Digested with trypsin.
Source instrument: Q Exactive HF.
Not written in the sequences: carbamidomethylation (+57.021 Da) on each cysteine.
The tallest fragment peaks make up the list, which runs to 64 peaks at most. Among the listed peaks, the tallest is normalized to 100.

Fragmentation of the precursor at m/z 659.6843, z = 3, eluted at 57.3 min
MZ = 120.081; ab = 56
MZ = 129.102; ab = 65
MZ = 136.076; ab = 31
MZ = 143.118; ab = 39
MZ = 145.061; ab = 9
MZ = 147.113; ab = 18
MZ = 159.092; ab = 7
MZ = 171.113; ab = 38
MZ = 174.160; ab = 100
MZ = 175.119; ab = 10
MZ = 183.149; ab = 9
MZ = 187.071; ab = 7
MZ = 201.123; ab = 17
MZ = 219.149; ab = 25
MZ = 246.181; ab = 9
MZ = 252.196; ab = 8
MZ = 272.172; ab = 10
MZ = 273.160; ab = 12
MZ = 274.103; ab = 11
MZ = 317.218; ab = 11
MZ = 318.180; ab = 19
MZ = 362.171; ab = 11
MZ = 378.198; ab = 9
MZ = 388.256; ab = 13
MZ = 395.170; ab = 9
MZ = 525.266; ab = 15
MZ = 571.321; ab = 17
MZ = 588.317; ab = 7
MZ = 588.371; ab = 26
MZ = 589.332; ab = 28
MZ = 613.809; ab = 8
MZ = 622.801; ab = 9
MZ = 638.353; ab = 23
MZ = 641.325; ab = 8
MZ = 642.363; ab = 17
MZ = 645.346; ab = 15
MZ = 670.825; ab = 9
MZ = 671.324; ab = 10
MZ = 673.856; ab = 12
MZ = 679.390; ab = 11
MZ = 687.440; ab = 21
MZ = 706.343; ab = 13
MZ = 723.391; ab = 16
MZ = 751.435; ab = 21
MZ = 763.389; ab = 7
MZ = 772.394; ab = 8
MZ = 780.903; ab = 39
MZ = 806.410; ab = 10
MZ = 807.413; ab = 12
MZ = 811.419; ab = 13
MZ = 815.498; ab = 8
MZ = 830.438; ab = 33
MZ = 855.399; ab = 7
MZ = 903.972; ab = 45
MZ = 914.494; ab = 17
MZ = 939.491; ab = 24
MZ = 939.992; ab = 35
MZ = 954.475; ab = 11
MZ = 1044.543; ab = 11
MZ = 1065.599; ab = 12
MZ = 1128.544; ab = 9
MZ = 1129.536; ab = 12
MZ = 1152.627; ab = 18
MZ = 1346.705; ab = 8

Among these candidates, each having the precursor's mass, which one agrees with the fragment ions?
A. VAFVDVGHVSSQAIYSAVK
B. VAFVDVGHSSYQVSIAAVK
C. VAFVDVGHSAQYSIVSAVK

Candidate B. b and y ions with a match: 16 for A, 19 for B and 15 for C.

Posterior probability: 0.99
What each peak is:
* 129.102 = y1-H2O
* 120.081 = imm. F
* 903.972 = y17^2+
* 780.903 = y15^2+
* 143.118 = a2
* 171.113 = b2
* 939.992 = y18^2+ isotope
* 830.438 = y16^2+
* 136.076 = imm. Y
* 588.371 = y6
* 939.491 = y18^2+
* 687.440 = y7
* 318.180 = b3
* 1152.627 = y11
* 147.113 = y1
* 201.123 = internal SI
* 723.391 = y14^2+
* 645.346 = y12^2+
* 388.256 = y4
* 673.856 = y13^2+
* 807.413 = b8-H2O
* 1065.599 = y10
* 362.171 = internal FVD
* 317.218 = y3
* 246.181 = y2
* 815.498 = y8
* 772.394 = y15-NH3^2+
* 1346.705 = y13